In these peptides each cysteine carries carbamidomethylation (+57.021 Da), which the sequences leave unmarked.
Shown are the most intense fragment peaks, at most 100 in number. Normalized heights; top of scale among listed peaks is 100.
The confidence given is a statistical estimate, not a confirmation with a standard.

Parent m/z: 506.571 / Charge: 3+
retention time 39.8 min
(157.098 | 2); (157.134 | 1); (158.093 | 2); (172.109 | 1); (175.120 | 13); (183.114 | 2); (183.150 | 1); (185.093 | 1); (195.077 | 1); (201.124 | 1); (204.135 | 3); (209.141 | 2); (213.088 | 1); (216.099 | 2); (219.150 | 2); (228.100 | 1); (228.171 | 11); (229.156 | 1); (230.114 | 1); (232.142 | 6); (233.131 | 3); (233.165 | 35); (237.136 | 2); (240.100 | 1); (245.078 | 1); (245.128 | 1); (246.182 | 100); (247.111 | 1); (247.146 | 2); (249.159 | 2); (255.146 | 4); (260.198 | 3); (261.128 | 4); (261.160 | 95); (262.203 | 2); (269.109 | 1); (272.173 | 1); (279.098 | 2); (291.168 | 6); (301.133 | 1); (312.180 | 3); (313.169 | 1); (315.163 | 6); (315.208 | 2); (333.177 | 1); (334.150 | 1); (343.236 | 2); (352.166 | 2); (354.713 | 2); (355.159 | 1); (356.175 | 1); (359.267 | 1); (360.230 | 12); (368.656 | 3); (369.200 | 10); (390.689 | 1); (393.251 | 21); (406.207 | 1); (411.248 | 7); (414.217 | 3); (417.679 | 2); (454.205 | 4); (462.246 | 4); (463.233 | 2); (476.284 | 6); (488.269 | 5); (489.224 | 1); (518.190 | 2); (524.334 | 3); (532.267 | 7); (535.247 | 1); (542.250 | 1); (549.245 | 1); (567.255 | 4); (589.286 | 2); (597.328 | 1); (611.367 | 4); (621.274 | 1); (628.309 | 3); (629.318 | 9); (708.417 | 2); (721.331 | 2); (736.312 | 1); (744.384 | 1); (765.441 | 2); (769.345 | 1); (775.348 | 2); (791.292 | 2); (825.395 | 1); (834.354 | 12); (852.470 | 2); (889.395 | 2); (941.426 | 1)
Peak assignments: 175.120 -> y1; 369.200 -> y3; 629.318 -> y5; 532.267 -> y4; 315.163 -> y5++; 312.180 -> y2; 414.217 -> b3; 628.309 -> b5; 889.395 -> b7; 249.159 -> a2; 158.093 -> y1-NH3; 352.166 -> y3-NH3; 775.348 -> b6; 825.395 -> b7-CH4SO; 941.426 -> y8-CH4SO; 621.274 -> y10++
Plausible peptides:
  LYHVDM[+15.9949]NPYGHR (confidence 0.90)
Mods: oxidation on M6; Chemical formula: C67H96N20O19S; Bonds covered: 9 of 11; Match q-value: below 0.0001; Protein: Glutathione transferase o1 (732973, Q1HPV9); Organism: Bombyx mori

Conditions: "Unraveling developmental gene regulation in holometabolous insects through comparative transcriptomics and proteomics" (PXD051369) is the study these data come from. The sample was prepared from Bombyx mori. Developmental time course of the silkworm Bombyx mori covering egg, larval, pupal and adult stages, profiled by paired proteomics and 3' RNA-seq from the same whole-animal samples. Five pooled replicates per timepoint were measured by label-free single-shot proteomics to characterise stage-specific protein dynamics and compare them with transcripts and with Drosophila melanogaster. Conditions of this sample: material: whole animal; time: pupa, day 3 post-pupation; stage: pupa. Proteins were subjected to digestion with trypsin. Instrument: Orbitrap Exploris 480; fragmentation: HCD.